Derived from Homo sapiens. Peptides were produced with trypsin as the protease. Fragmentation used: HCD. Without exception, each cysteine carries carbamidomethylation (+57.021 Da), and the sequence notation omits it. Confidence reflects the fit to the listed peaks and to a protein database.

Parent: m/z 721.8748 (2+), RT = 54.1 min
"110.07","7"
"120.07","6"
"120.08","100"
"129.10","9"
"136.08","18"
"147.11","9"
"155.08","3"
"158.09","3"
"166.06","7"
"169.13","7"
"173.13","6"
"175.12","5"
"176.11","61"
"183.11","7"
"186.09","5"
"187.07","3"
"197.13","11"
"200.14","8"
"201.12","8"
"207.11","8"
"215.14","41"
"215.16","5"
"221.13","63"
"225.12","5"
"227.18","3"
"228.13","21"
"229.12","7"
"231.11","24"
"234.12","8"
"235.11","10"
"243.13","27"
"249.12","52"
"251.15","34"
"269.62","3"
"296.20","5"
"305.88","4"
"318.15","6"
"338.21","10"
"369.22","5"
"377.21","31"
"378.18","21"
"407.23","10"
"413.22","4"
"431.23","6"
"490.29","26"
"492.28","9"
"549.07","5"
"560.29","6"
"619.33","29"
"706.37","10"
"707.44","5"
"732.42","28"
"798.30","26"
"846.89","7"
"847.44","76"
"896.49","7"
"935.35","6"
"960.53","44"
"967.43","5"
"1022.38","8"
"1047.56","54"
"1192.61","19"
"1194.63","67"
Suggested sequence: FTFSLDIEITEK
Reliability: 99%
Modifications: none; Elemental formula: C67H103N13O22; Explained intensity: 67%; Cleavages seen: 9 of 11; Taxon: Homo sapiens; Residues whose order the peaks leave open: F1-T2, T10-E11
Fragment ions: {"120.08": "immonium F", "129.10": "y(1)-H2O", "147.11": "y(1)", "173.13": "internal-SL-CO", "183.11": "internal-SL-H2O", "197.13": "internal-IT-H2O", "201.12": "internal-SL", "207.11": "internal-FS-CO", "215.14": "internal-IT", "221.13": "a(2)", "225.12": "internal-IE-H2O", "229.12": "internal-LD", "231.11": "b(2)-H2O", "235.11": "internal-FS", "243.13": "internal-IE", "249.12": "b(2)", "377.21": "y(3)", "378.18": "b(3)-H2O", "490.29": "y(4)", "619.33": "y(5)", "732.42": "y(6)", "847.44": "y(7)", "960.53": "y(8)", "1047.56": "y(9)", "1194.63": "y(10)"}